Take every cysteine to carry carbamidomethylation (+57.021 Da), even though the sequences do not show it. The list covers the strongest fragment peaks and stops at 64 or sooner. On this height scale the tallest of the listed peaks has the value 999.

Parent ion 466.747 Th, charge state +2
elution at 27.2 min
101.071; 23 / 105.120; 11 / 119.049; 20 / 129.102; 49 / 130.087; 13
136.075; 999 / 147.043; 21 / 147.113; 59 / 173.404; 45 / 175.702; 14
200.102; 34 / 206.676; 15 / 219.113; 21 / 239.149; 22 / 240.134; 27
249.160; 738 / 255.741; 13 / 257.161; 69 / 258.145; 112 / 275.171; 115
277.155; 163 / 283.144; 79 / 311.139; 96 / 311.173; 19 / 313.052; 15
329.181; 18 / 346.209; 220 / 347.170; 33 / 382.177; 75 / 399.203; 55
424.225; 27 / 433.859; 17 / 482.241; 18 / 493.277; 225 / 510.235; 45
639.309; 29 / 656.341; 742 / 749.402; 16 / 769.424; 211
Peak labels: {"y1 +K": 147.113, "y2 +Q": 275.171, "y3 +A": 346.209, "y4 +F": 493.277, "y5 +Y": 656.341, "y6 +L": 769.424, "b2 +YL": 277.155, "y1-H2O": 129.102, "y1-NH3": 130.087, "y2-H2O": 257.161, "y2-NH3": 258.145, "y3-NH3": 329.181, "y5-NH3": 639.309, "a2": 249.160, "AQ internal": 200.102, "FA internal": 219.113, "YF-CO internal": 283.144, "YF internal": 311.139, "FAQ internal": 347.170, "YFA internal": 382.177, "LYF internal": 424.225, "YFAQ internal": 510.235, "Q immonium": 101.071, "Y immonium": 136.075}
Putative IDs: {"YLYFAQK": "99%"}
PTMs: none
Molecular formula: C47H65N9O11
Bond coverage: 6 of 6
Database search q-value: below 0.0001
Protein match: Rubrerythrin-1 (rbr1, A0A0D8FWX3)
Species: Ferrimicrobium acidiphilum
Order not shown by the fragments: none

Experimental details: Source organism: Ferrimicrobium acidiphilum DSM 19497. Recorded for this sample: strain: DSM 19497; material: cells. Digestion: trypsin. MS/MS on Orbitrap Fusion, fragmentation by HCD.